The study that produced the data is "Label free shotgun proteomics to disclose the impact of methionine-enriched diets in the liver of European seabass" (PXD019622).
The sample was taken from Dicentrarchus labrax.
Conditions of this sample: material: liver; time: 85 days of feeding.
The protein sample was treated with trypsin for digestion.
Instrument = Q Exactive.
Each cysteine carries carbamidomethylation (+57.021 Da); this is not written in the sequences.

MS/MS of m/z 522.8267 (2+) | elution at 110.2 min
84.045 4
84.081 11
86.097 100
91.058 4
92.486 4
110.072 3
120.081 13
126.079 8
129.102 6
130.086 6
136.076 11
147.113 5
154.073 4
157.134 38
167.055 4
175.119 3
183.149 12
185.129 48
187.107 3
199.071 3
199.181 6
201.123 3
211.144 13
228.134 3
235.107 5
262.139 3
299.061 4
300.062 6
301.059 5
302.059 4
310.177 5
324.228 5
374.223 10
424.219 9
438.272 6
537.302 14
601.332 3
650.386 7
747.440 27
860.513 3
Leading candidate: ALLPLLNYK 0.99
Mass error: +0.9 ppm; Backbone bonds with an ion: 7 of 8; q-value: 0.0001; Protein match: 1-phosphatidylinositol 4,5-bisphosphate phosphodiesterase gamma (plcg2, A0A8C4HF11); Location: 167-175; Protein's organism: Dicentrarchus labrax; Precursor neutral mass: 1043.639 Da; Order not shown by the fragments: A1-L2
Annotation: 147.113: y1, 310.177: y2, 424.219: y3, 537.302: y4, 650.386: y5, 747.440: y6, 374.223: y6^2, 185.129: b2, 129.102: y1-18, 130.086: y1-17, 157.134: a2, 183.149: LP-28 internal, 211.144: LP internal, 228.134: LN internal, 324.228: LLP internal, 438.272: PLLN internal, 601.332: PLLNY internal, 84.081: Imm-K-17, 86.097: Imm-L/I, 136.076: Imm-Y